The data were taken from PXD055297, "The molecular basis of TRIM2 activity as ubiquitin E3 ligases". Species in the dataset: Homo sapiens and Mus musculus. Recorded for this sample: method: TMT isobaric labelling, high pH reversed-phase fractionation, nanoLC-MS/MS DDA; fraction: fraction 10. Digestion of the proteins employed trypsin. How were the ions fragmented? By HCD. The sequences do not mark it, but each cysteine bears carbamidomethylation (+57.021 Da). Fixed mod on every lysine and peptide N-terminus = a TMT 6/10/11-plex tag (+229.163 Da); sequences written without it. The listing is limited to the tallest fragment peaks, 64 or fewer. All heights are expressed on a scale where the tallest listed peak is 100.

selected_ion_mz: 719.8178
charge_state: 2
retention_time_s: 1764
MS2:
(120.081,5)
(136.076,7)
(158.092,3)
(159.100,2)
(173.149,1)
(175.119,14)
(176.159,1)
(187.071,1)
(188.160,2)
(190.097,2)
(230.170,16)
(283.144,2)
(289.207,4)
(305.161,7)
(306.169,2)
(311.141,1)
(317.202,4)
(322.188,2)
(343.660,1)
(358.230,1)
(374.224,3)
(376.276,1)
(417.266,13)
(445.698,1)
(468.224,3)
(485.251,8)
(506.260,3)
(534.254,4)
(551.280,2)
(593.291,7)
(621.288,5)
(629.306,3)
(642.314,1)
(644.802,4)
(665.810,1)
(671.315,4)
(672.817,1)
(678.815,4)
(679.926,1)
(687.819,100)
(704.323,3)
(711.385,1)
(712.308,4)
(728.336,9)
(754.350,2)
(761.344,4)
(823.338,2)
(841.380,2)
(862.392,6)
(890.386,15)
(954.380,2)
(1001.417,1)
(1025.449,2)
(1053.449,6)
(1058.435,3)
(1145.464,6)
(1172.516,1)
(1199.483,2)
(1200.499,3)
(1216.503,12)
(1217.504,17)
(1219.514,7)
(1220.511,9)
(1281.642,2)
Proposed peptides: {"SGCSM[Oxidation]GEYFR": "99%"}
Backbone bonds with an ion: 8 of 9; Residues the ladder does not order: G6-E7
Labelled peaks:
120.081	F immonium
136.076	Y immonium
158.092	y1-NH3
175.119	y1
230.170	tag ion
289.207	a1
305.161	y2-NH3
317.202	b1
322.188	y2
374.224	b2
468.224	y3-NH3
485.251	y3
506.260	a3
534.254	b3
593.291	a4
621.288	b4
671.315	y5
687.819	p-CH4SO(2+)
704.323	b5-CH4SO
754.350	y6-CH4SO
761.344	b6-CH4SO
841.380	y7-CH4SO
890.386	b7-CH4SO
954.380	b7
1001.417	y8-CH4SO
1053.449	b8-CH4SO
1058.435	y9-CH4SO